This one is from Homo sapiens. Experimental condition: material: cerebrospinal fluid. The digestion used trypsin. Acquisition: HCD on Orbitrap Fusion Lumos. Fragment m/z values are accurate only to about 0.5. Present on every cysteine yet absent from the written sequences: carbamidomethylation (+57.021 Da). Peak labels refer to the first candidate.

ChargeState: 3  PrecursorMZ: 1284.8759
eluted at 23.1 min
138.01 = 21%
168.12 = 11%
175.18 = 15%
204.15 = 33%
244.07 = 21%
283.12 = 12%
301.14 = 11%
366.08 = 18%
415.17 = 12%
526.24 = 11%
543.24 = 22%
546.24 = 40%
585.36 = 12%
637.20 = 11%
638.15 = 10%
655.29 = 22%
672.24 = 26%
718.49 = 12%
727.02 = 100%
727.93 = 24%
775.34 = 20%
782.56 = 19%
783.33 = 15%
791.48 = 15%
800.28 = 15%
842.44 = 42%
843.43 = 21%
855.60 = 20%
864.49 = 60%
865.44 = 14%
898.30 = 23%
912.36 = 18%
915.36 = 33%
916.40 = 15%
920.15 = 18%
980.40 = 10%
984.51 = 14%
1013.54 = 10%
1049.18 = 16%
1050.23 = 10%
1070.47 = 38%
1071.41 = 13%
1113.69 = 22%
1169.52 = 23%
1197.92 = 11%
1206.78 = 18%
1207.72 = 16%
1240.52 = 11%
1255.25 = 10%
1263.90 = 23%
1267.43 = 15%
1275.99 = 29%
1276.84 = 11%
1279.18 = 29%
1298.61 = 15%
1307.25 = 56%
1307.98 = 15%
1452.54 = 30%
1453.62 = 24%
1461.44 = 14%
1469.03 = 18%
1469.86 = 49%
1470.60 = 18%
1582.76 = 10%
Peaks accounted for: y1 at 175.18; b2 at 244.07; b3-H2O at 283.12; b3 at 301.14; b4 at 415.17; b5-NH3 at 526.24; b5 at 543.24; y4 at 546.24; y10²⁺ at 585.36; b6 at 672.24; y13²⁺ at 727.02; y6 at 775.34; y14²⁺ at 791.48; b7 at 800.28; y15²⁺ at 855.60; b8-NH3 at 898.30; y7 at 912.36; b8 at 915.36; b8 M+1 at 916.40; y16²⁺ at 920.15; y17²⁺ at 984.51; y8 at 1013.54; y18²⁺ at 1049.18; y9 at 1070.47; y9 M+1 at 1071.41; y19²⁺ at 1113.69; y10 at 1169.52; y21²⁺ at 1206.78; y22²⁺ at 1263.90; y11 at 1298.61; y23²⁺ at 1307.25; y13 at 1452.54; y13 M+1 at 1453.62; y26²⁺ at 1469.03; b27²⁺ at 1470.60
Top candidate: DQGNQEQDPNISNGEEEEEKEPGEVGTHNDNQER at M+1
Confidence: 0.80
Lower-ranked matches: DQGNQEQDPNISN(deam)GEEEEEKEPGEVGTHNDNQER (prob. 0.05)
Neutral mass: 3851.606 Da (M+1 peak)